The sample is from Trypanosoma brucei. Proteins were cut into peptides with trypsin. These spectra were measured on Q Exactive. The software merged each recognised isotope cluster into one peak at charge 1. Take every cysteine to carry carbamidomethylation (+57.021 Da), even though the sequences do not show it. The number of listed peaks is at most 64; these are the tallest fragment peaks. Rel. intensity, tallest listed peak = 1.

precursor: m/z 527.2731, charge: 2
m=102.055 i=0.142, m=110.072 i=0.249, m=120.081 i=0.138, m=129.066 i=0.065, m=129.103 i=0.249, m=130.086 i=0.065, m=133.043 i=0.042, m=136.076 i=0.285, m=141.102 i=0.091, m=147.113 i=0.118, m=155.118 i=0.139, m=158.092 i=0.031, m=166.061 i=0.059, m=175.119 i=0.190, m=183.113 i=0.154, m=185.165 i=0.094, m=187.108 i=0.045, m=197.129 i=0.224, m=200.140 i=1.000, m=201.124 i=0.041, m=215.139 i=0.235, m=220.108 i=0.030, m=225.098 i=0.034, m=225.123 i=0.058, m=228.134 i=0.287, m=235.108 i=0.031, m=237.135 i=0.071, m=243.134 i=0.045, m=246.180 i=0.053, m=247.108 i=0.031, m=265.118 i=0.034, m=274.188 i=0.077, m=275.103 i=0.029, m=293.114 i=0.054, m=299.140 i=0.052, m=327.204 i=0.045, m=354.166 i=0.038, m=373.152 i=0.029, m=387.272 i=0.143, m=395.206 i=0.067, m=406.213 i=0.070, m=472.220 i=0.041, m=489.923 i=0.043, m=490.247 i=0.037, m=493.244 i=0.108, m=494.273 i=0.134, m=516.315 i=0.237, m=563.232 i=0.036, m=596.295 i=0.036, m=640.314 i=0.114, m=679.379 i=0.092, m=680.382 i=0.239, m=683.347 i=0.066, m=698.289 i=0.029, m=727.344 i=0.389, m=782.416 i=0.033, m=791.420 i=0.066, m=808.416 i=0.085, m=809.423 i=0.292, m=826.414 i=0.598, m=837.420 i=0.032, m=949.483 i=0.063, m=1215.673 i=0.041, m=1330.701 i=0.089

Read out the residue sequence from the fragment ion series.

Precursor record: m/z 527.2731 | charge 2+ | neutral mass 1052.532 Da.

y series, read from the C-terminus, starting from water plus a proton (19.018):
y1 147.113: +128.095 = K
y2 246.180: +99.067 = V
y3 406.213: +160.033 = C(+57.02)
y4 493.244: +87.031 = S
y5 640.314: +147.070 = F
y6 727.344: +87.030 = S
y7 826.414: +99.070 = V
Last y -> MH+ (whole peptide): 227.12 = a gap that could be A + R, or L/I + N, or Q + V

From a start of one proton (1.007), the b ions read from the N-terminal end:
b2 228.134: +227.127 = a gap that could be A + R, or L/I + N, or Q + V
b3 327.204: +99.070 = V

Putting the steps together: [227.127]VSFSCVK. This is not a full sequence.

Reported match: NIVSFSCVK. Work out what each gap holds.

NI weighs 227.127, for the gap of 227.127.
The peptide's calculated mass is 1052.532 Da.

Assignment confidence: 0.99
Fragment annotation: 200.140 = a2+ | 826.414 = y7+ | 727.344 = y6+ | 228.134 = b2+ | 129.103 = y1-H2O+ | 120.081 = imm F | 147.113 = y1+ | 640.314 = y5+ | 493.244 = y4+ | 406.213 = y3+ | 130.086 = y1-NH3+ | 246.180 = y2+ | 327.204 = b3+ | 133.043 = imm C(cam)